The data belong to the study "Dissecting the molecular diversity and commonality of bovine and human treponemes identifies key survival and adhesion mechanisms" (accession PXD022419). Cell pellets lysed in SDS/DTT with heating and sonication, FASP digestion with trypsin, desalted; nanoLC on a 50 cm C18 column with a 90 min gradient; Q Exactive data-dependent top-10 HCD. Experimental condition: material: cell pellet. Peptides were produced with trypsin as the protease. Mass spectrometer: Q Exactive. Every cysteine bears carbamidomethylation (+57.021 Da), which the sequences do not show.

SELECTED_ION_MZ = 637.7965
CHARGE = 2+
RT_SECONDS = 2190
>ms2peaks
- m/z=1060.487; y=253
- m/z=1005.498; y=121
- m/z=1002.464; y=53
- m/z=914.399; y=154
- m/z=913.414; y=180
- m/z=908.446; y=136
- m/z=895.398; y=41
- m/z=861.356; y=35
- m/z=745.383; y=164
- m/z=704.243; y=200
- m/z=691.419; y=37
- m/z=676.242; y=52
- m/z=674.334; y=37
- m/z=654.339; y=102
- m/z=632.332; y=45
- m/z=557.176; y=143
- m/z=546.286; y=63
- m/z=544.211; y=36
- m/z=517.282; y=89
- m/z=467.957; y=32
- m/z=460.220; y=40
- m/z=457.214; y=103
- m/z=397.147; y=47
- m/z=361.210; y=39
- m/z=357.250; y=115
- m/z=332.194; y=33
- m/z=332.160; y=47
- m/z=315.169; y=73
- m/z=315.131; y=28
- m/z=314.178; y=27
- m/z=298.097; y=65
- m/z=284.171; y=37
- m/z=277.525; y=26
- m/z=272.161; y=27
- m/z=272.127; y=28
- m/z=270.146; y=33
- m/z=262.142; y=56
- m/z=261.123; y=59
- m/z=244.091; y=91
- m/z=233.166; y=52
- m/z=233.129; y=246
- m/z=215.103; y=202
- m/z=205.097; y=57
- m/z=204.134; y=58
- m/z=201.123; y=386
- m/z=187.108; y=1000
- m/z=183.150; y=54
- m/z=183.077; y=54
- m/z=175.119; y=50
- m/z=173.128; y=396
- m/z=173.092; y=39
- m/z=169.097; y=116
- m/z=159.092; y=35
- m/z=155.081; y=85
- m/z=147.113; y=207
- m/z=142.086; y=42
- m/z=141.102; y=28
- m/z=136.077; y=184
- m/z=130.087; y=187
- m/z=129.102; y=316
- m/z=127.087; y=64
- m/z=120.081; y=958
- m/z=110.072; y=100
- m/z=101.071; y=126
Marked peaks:
- immonium H, 110.072
- immonium F, 120.081
- y1-H2O, 129.102
- y1-NH3, 130.087
- y1, 147.113
- a2, 187.108
- internal FG, 205.097
- b2, 215.103
- internal HC, 298.097
- y3, 357.250
- internal GSDH, 397.147
- y8^2, 457.214
- y4, 517.282
- y5, 654.339
- y8, 913.414
- y9, 1060.487
Putative peptide: DVFGSDHCPIK 99%
Chemical formula: C55H83N15O18S | Calculated monoisotopic mass: 1273.5761 Da | Bonds covered: 6 of 10 | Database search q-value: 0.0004 | Order not fixed by the main ion series: D1-V2, G4-D6, P9-I10